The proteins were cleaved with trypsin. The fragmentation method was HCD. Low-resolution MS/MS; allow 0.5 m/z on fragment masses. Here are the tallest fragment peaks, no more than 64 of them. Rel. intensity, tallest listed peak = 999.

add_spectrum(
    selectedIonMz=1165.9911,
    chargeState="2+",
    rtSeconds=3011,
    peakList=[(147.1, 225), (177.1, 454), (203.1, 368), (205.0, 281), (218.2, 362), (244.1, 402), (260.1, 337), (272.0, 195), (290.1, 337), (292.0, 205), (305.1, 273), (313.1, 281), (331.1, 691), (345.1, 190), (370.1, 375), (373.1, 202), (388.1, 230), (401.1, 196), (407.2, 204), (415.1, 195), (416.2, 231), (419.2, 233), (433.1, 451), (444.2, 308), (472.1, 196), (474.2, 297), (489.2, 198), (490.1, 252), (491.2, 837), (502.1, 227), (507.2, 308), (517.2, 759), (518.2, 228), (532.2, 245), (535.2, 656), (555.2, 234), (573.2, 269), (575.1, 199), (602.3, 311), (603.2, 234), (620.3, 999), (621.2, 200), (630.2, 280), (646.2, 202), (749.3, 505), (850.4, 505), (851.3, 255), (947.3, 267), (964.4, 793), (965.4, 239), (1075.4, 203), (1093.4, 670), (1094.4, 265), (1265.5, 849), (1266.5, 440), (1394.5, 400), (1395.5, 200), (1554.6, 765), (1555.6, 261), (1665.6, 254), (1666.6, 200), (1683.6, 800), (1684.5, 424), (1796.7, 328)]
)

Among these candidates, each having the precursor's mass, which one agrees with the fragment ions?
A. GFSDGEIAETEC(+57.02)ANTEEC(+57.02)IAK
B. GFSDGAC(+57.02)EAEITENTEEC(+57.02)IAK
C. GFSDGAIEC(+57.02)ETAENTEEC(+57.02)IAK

Best fit: C
Matching the b and y ions to the spectrum gives 12 for A, 14 for B and 18 for C.

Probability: 0.99
Fragment matches: y5+ = 620.3; y11+ = 1265.5; y4+ = 491.2; y14+ = 1683.6; y8+ = 964.4; y13+ = 1554.6; b6-H2O+ = 517.2; y3+ = 331.1; y9+ = 1093.4; b6+ = 535.2; y6+ = 749.3; y7+ = 850.4; a2+ = 177.1; y11+ isotope = 1266.5; y14+ isotope = 1684.5; y12+ = 1394.5; y2+ = 218.2; y15+ = 1796.7; y5-H2O+ = 602.3; a6+ = 507.2; y4-NH3+ = 474.2; b2+ = 205.0; b7-H2O+ = 630.2; y8-NH3+ = 947.3; y9+ isotope = 1094.4; y13+ isotope = 1555.6; y7+ isotope = 851.3; y14-H2O+ = 1665.6; y8+ isotope = 965.4; b6-H2O+ isotope = 518.2; y1+ = 147.1; b3+ = 292.0; b4+ = 407.2; y9-H2O+ = 1075.4; y12+ isotope = 1395.5; y5+ isotope = 621.2